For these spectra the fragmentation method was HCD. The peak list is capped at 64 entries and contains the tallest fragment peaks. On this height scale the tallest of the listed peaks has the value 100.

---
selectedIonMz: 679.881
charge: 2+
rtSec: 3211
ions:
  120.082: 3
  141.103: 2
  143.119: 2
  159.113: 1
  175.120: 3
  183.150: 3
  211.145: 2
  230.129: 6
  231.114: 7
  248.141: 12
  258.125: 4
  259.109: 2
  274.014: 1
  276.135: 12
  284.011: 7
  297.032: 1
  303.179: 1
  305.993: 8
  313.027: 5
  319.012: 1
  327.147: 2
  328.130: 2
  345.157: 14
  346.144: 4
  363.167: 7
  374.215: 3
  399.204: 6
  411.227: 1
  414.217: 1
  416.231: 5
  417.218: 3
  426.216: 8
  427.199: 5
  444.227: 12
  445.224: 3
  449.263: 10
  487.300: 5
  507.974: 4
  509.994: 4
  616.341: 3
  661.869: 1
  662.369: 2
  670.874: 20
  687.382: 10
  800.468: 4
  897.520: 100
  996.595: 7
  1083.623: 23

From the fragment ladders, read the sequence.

For precursor m/z 679.881 and charge 2+: neutral mass 1357.747 Da.

Series: y; read from: C-terminus; start: water plus a proton (19.018):
y1 175.120: +156.102 = R
y2 303.179: +128.059 = Q
y3 374.215: +71.036 = A
y4 487.300: +113.085 = L/I
y5 616.341: +129.041 = E
y6 687.382: +71.041 = A
y7 800.468: +113.086 = L/I
y8 897.520: +97.052 = P
y9 996.595: +99.075 = V
y10 1083.623: +87.028 = S
Subtract the last y ion from the whole peptide (MH+): 275.13 = maybe F + Q, or K + M(+15.99); order not shown

b ladder (N-terminus first), start = proton (1.007):
b2 276.135: +275.128 = maybe F + Q, or K + M(+15.99); order not shown
b3 363.167: +87.032 = S

Combined: [275.128 Da]SVPLAELAQR. These steps give only the mass of each gap. Mass does not tell L from I, so L stands for either.

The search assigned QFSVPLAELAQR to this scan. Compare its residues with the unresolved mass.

275.128 = QF (calculated 275.127)
Its calculated mass is 1357.735 Da, and the precursor gives 1357.747.

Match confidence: firm
Fragment assignments: immonium F = 120.082, y1+ = 175.120, int PL-CO = 183.150, int PL = 211.145, a2+ = 248.141, b2-H2O+ = 258.125, b2-NH3+ = 259.109, b2+ = 276.135, y2+ = 303.179, b3-H2O+ = 345.157, b3-NH3+ = 346.144, b3+ = 363.167, y3+ = 374.215, int PLAE = 411.227, b4-H2O+ = 444.227, y8++ = 449.263, y4+ = 487.300, y5+ = 616.341, precursor-H2O++ = 670.874, y6+ = 687.382, y7+ = 800.468, y8+ = 897.520, y9+ = 996.595, y10+ = 1083.623